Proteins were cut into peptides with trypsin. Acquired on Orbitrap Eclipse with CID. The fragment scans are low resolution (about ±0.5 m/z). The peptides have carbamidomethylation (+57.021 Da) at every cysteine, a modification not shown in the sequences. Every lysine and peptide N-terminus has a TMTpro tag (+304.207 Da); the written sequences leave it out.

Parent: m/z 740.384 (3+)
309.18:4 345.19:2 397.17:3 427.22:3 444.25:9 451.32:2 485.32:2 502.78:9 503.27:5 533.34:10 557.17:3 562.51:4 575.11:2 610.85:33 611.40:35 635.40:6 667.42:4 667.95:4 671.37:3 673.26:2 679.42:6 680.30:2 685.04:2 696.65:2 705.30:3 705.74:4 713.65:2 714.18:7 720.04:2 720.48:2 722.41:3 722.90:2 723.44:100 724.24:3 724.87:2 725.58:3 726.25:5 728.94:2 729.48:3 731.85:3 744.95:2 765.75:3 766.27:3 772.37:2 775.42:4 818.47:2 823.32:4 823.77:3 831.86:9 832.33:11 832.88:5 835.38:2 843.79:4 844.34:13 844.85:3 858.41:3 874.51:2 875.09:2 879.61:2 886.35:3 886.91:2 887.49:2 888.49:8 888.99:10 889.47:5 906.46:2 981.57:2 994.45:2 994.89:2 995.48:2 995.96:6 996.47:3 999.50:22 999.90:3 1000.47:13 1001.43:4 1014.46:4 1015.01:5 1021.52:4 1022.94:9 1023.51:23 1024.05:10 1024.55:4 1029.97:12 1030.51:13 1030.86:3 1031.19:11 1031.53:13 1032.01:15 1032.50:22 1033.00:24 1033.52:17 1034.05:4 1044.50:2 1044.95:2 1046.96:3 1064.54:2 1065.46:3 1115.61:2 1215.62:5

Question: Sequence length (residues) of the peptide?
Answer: 16 residues long.

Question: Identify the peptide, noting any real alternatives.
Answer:
1. LDRWETDLNTNIPGDR | 0.99

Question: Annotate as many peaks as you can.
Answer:
  610.85 b(7)++
  1023.51 b(15)++
  999.50 y(9)
  844.34 y(14)++
  832.33 b(11)++
  533.34 b(2)
  444.25 y(4)
  502.78 b(5)++
  888.49 b(12)++
  1215.62 y(11)
  667.42 b(8)++
  886.35 y(8)

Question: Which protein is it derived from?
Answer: Beta-lactamase (KY5_5681c, A0A291QG68), residues 175 to 190.

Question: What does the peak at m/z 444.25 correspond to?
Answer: The peak at m/z 444.25 is assigned to y(4), which represents the last 4 residues (PGDR), charge 1+.

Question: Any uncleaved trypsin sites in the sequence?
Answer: Missed cleavages: 1; C-terminal to R3.